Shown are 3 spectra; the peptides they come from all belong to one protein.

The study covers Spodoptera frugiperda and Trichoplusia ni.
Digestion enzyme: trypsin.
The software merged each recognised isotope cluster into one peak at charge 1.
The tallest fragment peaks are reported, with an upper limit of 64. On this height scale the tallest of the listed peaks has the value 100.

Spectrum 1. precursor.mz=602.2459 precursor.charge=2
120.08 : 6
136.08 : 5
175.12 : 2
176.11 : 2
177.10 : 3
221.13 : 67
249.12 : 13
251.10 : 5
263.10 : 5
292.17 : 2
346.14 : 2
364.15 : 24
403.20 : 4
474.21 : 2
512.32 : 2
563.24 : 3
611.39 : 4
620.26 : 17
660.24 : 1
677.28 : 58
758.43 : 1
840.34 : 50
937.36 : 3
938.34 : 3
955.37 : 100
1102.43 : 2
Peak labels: y1 at 175.12, y4 at 403.20, y5 at 563.24, y6 at 620.26, y7 at 677.28, y8 at 840.34, y9 at 955.37, b2 at 249.12, b3 at 364.15, y9-H2O at 937.36, y9-NH3 at 938.34, b3-H2O at 346.14, a2 at 221.13, int(FD) at 263.10, F immonium at 120.08, Y immonium at 136.08
Call: TFDYGGC[+57.0215]GGNR (confidence 99%)

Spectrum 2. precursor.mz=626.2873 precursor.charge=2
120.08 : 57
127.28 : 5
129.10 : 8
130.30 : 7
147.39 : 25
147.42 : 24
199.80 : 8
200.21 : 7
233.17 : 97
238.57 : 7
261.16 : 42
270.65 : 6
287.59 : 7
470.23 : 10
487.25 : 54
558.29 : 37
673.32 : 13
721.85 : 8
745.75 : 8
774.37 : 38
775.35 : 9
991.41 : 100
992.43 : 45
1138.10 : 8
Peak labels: y4 at 487.25, y5 at 558.29, y6 at 673.32, y7 at 774.37, b2 at 261.16, b9 at 991.41, y1-H2O at 129.10, y4-NH3 at 470.23, a2 at 233.17, F immonium at 120.08
Call: FLGC[+57.0215]TDAPENK (confidence 99%)

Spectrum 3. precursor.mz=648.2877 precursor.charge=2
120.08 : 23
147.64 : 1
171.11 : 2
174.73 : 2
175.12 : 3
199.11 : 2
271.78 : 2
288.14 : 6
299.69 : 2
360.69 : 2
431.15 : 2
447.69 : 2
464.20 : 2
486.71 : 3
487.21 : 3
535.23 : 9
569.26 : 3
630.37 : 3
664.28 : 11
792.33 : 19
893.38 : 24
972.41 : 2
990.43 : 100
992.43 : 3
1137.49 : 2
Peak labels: y1 at 175.12, y3 at 464.20, y4 at 535.23, y5 at 664.28, y6 at 792.33, y7 at 893.38, y8 at 990.43, y9 at 1137.49, y9++ at 569.26, b9 at 992.43, y8-H2O at 972.41, y8-H2O++ at 486.71, y8-NH3++ at 487.21, b3-H2O at 288.14, int(PT-CO) at 171.11, int(PT) at 199.11, F immonium at 120.08
Call: GTFPTQEAC[+57.0215]ER (confidence 99%)

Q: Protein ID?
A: Hemolin (LOC113507179, A0A7E5WY89, Trichoplusia ni).